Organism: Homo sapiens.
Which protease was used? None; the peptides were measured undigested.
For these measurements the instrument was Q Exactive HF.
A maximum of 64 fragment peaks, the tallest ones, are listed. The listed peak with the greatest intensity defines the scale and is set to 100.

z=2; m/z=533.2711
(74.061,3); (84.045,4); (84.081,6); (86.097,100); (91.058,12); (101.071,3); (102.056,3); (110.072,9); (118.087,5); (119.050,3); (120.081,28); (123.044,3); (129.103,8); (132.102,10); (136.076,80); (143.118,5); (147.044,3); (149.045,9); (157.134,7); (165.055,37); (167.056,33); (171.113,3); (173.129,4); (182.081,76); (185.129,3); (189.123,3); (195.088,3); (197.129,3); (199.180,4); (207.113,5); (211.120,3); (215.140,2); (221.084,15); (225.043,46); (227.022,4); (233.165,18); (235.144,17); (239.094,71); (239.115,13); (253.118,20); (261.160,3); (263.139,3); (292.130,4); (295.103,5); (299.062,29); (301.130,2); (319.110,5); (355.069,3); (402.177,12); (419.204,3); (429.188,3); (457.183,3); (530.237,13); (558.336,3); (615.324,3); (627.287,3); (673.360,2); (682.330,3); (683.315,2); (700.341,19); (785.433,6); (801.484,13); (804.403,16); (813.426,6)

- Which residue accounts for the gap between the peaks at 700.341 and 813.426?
  The residue mass of leucine or isoleucine (L/I) is 113.084, which matches the gap of 113.085.

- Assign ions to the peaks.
  182.08 y1; 253.12 y2; 239.12 b2; 402.18 b3; 530.24 b4; 700.34 b6; 813.43 b7; 682.33 b6-H2O; 683.32 b6-NH3; 74.06 a1; 211.12 a2; 785.43 a7; 143.12 LG-CO internal; 157.13 LA-CO internal; 171.11 LG internal; 185.13 LA internal; 292.13 YQ internal; 301.13 HY internal; 429.19 HYQ internal; 84.05 imm. Q-NH3; 86.10 imm. L/I; 101.07 imm. Q; 110.07 imm. H; 136.08 imm. Y

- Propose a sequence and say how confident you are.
  THYQLGLAY, probability 99%

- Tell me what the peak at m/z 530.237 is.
  You are looking at b4 at m/z 530.237, which corresponds to the first 4 residues (THYQ), charge 1+.

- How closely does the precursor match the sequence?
  From the calculated m/z, 533.2718, an error of -1.4 ppm follows.

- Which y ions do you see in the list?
  y1 and y2.